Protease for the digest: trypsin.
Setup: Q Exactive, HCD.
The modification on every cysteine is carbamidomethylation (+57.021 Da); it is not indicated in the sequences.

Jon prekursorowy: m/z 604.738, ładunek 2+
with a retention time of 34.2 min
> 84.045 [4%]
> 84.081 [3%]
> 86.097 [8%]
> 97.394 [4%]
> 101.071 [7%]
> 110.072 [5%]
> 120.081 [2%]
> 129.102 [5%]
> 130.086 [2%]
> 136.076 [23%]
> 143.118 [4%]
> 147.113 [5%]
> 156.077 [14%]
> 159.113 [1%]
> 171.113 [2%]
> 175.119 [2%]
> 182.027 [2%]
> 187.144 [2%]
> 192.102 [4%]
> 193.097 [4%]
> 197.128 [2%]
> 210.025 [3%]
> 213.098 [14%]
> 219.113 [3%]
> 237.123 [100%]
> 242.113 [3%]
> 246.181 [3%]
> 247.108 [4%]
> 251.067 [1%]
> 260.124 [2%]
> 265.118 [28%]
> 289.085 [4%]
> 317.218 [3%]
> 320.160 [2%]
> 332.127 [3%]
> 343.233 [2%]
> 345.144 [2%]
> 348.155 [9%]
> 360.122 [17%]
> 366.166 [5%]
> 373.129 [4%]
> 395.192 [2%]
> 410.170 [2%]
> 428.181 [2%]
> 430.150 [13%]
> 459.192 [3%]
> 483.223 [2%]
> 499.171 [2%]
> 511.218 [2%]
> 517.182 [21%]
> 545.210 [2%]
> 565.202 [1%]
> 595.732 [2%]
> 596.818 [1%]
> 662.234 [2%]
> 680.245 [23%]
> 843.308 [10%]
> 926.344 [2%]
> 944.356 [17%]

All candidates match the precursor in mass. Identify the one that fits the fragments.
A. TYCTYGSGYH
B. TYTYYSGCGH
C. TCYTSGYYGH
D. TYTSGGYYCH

Best fit: B
b and y ion matches: 3 for A, 10 for B, 2 for C and 5 for D.

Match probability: 99%
Matched peaks: 110.072 (H immonium), 136.076 (Y immonium), 156.077 (y1), 213.098 (y2), 237.123 (a2), 247.108 (b2-H2O), 265.118 (b2), 348.155 (b3-H2O), 366.166 (b3), 373.129 (y3), 410.170 (int YTY-H2O), 428.181 (int YTY), 430.150 (y4), 499.171 (y5-H2O), 511.218 (b4-H2O), 517.182 (y5), 545.210 (y9-H2O++), 595.732 (p-H2O++), 662.234 (y6-H2O), 680.245 (y6), 843.308 (y7), 926.344 (y8-H2O), 944.356 (y8)